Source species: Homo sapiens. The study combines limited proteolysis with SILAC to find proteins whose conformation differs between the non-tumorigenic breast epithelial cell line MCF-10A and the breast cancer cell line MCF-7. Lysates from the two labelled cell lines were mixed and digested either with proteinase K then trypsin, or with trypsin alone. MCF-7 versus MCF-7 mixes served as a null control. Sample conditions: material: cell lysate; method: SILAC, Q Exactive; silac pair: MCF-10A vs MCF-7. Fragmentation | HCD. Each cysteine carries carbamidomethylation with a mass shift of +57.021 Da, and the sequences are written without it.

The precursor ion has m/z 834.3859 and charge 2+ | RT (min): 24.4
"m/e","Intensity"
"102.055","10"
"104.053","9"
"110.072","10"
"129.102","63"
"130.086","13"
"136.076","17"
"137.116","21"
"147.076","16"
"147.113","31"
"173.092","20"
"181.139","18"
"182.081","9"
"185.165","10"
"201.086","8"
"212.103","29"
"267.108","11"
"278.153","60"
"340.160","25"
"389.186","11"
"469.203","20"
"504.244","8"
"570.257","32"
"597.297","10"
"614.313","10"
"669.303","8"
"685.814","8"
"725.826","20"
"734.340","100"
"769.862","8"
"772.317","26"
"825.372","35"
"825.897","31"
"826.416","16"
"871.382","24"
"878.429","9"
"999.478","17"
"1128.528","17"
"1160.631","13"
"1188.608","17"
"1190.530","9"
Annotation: 102.055 a(1)+ | 104.053 immonium M | 129.102 y(1)-H2O+ | 130.086 y(1)-NH3+ | 136.076 immonium Y | 147.113 y(1)+ | 173.092 a(2)+ | 201.086 b(2)+ | 212.103 int PN | 278.153 y(2)+ | 340.160 int PNQ | 389.186 y(3)-H2O+ | 469.203 int PNQE | 570.257 y(4)+ | 597.297 int PNQEK | 685.814 y(11)++ | 725.826 y(12)-NH3++ | 734.340 y(12)++ | 769.862 y(13)++ | 772.317 y(6)+ | 825.372 parent-H2O++ | 871.382 y(7)+ | 878.429 b(8)-H2O+ | 999.478 y(8)+ | 1128.528 y(9)+
Putative IDs:
#1 EAPNQEKVSDYEMK (prob. 0.99)
Modified residues: none; Monoisotopic mass: 1666.7509 Da; Bond coverage: 10 of 13; Protein's organism: Homo sapiens